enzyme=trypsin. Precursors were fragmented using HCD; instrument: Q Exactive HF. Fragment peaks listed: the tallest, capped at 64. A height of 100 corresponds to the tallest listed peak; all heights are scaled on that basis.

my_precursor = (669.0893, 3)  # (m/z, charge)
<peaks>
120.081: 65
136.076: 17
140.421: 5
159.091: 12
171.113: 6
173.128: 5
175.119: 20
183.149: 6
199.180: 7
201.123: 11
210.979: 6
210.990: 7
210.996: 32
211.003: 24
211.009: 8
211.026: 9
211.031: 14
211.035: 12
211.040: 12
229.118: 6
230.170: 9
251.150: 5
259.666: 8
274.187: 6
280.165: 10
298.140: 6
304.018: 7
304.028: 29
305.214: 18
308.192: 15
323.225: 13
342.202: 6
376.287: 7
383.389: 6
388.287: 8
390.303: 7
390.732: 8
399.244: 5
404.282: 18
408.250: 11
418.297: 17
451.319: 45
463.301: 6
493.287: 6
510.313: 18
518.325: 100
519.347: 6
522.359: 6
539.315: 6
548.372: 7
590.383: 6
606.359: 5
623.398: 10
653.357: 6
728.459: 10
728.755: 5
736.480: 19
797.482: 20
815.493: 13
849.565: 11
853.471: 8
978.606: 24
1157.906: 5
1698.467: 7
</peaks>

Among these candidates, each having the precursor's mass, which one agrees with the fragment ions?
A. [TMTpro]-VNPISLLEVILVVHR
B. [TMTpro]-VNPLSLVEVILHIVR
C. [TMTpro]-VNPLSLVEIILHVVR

C - [TMTpro]-VNPLSLVEIILHVVR. Count of matched b and y ions: 8 for A, 8 for B and 11 for C.

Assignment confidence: near certain, 99%
Peak labels:
b2: 518.325
y8: 978.606
b5-H2O: 797.482
y1: 175.119
y6: 736.480
y4: 510.313
whole tag: 305.214
b1: 404.282
b5: 815.493
y7: 849.565
b4: 728.459
y5: 623.398
a1: 376.287
y4-NH3: 493.287
int ILHV: 463.301
y2: 274.187
int LVE: 342.202